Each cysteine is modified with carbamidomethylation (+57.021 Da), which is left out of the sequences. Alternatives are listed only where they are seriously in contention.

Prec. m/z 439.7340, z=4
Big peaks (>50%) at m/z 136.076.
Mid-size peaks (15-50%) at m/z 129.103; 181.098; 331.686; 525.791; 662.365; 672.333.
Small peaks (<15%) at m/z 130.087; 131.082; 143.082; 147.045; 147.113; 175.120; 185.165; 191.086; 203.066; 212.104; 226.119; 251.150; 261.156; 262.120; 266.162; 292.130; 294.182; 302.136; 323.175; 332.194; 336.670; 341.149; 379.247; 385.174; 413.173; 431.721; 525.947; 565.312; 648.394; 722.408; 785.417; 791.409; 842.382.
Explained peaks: y1 +K = 147.113, y2 +N = 261.156, y2(2+) = 131.082, y3 +A = 332.194, y6 +PNE = 672.333, y6(2+) = 336.670, y7 +I = 785.417, y9(2+) +HK = 525.791, b2 +YQ = 292.130, y1-H2O = 129.103, y1-NH3 = 130.087, int. SD = 203.066, int. PN = 212.104, int. IH = 251.150, int. HK = 266.162, int. SDV = 302.136, int. PNE = 341.149, int. IHK = 379.247, Y immonium = 136.076
Proposed peptides:
- YQSDVIHKIPNEANK	0.99
Modified residues: none | Formula: C77H122N22O25 | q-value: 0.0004 | Protein: Vitellogenin (NEMVEDRAFT_v1g205229, A7S177) | Cleavage: one end was not made by the enzyme

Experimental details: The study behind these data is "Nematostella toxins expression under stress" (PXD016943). Taxonomy: Nematostella vectensis. Three female polyps per tube frozen in liquid nitrogen, lysed in 8 M urea/400 mM ammonium bicarbonate, centrifuged, BCA assay; 10 µg protein analysed by LC-MS/MS on Q Exactive Plus, label-free quantification, technical triplicates. Experimental condition: material: whole polyps (3 females pooled); strain: North Carolina population; treatment: control (20 °C, normal conditions). The protease used was trypsin. Method used for fragmentation: HCD.